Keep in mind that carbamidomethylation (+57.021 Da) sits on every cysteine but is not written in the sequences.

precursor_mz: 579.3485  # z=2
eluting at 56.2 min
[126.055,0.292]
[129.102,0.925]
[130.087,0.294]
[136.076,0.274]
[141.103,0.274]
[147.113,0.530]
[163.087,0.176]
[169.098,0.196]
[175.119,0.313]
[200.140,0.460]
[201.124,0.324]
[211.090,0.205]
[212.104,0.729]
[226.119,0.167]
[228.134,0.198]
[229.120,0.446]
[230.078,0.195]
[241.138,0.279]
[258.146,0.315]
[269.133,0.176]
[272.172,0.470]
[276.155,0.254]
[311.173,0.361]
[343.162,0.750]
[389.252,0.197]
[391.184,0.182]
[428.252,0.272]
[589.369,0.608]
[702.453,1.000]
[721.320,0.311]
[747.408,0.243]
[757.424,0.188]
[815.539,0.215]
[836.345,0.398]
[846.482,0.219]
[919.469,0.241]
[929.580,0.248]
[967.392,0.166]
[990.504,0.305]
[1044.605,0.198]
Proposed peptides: {"LDNIISLNKK": "99%"}
Elemental formula: C51H92N14O16
Monoisotopic mass: 1156.6816 Da
Matched intensity: 44%
Bonds covered: 7 of 9
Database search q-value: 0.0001
Precursor neutral mass: 1156.682 Da
Annotated peaks: y1-H2O = 129.102, y1-NH3 = 130.087, y1 = 147.113, a2 = 201.124, b2 = 229.120, b3 = 343.162, y3 = 389.252, NIIS internal = 428.252, y5 = 589.369, y6 = 702.453, y7 = 815.539, y8 = 929.580, y9 = 1044.605

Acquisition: The sample was sourced from Bombyx mori. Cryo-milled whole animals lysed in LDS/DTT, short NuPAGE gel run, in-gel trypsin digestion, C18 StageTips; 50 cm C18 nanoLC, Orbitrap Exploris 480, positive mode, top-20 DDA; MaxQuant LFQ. Sample details: material: whole animal; time: pupa, day 3 post-pupation; stage: pupa. Cleaved with trypsin. Instrument: Orbitrap Exploris 480 (fragmentation by HCD).